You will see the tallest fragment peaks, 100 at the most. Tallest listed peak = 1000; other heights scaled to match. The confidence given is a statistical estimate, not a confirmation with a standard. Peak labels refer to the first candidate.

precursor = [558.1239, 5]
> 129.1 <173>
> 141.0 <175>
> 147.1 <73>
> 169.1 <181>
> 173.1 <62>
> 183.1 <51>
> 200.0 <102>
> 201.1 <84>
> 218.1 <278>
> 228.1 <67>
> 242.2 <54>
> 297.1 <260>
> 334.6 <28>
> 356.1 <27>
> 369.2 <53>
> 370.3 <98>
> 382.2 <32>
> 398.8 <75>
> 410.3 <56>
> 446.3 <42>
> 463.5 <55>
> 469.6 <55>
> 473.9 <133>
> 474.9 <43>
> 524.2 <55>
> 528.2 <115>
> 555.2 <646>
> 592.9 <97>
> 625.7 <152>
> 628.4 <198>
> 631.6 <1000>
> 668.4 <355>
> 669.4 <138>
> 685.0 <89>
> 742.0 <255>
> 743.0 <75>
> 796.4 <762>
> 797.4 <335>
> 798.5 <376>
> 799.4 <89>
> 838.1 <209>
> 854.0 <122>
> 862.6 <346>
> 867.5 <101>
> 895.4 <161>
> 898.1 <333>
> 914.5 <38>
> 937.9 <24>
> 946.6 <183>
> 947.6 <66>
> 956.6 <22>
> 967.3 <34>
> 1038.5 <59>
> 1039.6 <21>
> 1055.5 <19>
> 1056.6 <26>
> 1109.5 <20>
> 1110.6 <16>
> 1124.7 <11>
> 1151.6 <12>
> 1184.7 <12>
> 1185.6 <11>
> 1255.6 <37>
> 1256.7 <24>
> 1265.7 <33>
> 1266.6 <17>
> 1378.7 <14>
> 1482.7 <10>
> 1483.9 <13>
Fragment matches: -
Candidates, best first: unidentified

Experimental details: The peptides result from digestion with trypsin. Fragmentation: HCD; instrument: Orbitrap Fusion. MS2 resolution: low (0.5 m/z tolerance).